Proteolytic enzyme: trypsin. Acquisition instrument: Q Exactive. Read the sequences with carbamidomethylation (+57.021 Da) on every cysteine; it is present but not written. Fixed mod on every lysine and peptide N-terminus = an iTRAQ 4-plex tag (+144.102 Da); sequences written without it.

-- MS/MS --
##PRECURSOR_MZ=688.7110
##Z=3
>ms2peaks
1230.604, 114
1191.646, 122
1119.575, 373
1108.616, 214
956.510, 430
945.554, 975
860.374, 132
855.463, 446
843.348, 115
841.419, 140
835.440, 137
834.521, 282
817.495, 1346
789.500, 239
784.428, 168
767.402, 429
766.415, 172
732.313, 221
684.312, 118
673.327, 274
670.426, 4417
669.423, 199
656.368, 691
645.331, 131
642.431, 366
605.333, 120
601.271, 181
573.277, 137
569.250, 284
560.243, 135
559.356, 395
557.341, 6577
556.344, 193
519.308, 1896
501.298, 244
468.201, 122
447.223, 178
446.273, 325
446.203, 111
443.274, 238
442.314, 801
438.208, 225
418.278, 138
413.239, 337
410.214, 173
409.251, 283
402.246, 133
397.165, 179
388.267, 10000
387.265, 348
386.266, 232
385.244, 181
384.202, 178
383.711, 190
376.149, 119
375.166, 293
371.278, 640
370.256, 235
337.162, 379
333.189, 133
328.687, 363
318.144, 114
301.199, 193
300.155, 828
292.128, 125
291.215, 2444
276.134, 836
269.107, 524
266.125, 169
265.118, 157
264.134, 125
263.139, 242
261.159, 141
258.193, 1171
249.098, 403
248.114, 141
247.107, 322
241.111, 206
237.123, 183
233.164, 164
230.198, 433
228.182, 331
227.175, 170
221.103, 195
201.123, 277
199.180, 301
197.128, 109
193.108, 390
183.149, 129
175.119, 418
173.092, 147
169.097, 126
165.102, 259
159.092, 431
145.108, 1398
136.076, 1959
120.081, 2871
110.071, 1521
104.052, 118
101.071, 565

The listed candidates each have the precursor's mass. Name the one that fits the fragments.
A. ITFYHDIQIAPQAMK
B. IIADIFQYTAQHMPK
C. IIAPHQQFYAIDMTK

B.

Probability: 99%
Peak identities: 291.215 y1, 388.267 y2, 519.308 y3, 656.368 y4, 328.687 y4++, 784.428 y5, 855.463 y6, 956.510 y7, 1119.575 y8, 258.193 b1, 371.278 b2, 442.314 b3, 557.341 b4, 670.426 b5, 817.495 b6, 945.554 b7, 1108.616 b8, 370.256 y2-H2O, 501.298 y3-H2O, 767.402 y5-NH3, 384.202 y5-NH3++, 1230.604 y9-NH3, 1191.646 b9-H2O, 230.198 a1, 642.431 a5, 789.500 a6, 173.092 int TA, 233.164 int IF-CO, 237.123 int YT-CO, 241.111 int HM-CO, 247.107 int YT-H2O, 261.159 int IF, 264.134 int QY-CO, 265.118 int YT, 266.125 int QH, 269.107 int HM, 276.134 int FQ, 292.128 int QY, 300.155 int IAD, 337.162 int AQH, 397.165 int QHM, 413.239 int IADI, 438.208 int TAQH, 447.223 int ADIF, 468.201 int AQHM, 101.071 imm. Q, 104.052 imm. M, 110.071 imm. H, 120.081 imm. F, 136.076 imm. Y, 145.108 whole tag